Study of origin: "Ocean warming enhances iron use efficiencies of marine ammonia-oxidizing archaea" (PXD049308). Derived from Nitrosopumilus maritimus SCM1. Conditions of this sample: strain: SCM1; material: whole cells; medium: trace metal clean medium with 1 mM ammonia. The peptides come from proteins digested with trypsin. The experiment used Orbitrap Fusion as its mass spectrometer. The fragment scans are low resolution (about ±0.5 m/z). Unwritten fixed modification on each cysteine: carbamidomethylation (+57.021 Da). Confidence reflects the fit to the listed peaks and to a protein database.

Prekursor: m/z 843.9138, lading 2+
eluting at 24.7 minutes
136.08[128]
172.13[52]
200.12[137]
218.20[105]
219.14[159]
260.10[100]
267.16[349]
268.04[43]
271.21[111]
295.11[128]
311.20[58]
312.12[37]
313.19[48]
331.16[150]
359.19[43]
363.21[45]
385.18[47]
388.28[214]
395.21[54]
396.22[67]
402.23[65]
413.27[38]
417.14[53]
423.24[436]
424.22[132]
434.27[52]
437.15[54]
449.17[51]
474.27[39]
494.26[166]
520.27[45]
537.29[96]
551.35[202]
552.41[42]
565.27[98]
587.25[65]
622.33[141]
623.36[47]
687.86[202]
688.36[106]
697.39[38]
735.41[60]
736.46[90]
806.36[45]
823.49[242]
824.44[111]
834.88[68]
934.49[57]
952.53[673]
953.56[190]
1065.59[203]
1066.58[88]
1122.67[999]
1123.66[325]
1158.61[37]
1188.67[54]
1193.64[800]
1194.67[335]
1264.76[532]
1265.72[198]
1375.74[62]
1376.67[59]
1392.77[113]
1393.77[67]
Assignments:
- 218.20: y2
- 331.16: y3
- 388.28: y4
- 551.35: y5
- 736.46: y7
- 823.49: y8
- 952.53: y9
- 1065.59: y10
- 1122.67: y11
- 1193.64: y12
- 1264.76: y13
- 1392.77: y14
- 295.11: b2
- 423.24: b3
- 494.26: b4
- 565.27: b5
- 735.41: b7
- 200.12: y2-H2O
- 313.19: y3-H2O
- 1375.74: y14-NH3
- 687.86: y14-H2O^2+
- 267.16: a2
- 395.21: a3
- 537.29: a5
- 622.33: b6 or y6
- 834.88: precursor-H2O^2+
- 424.22: b3 13C
- 552.41: y5 13C
- 824.44: y8 13C
- 953.56: y9 13C
- 1066.58: y10 13C
- 1123.66: y11 13C
- 1194.67: y12 13C
- 1265.72: y13 13C
- 1376.67: y14-NH3 13C
- 1393.77: y14 13C
Peptide call: YMQAAGIESNAYGLAK, near certain, 99%
Precursor mass error: +2.8 ppm
Matched intensity: 82%
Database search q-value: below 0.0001
Protein: LPPG domain containing protein (Nmar_0626, A9A393)
Protein positions: 249-264
Organism: Nitrosopumilus maritimus
Measured neutral mass: 1685.813 Da
Order not fixed by the main ion series: Y1-M2, N10-A11, A15-K16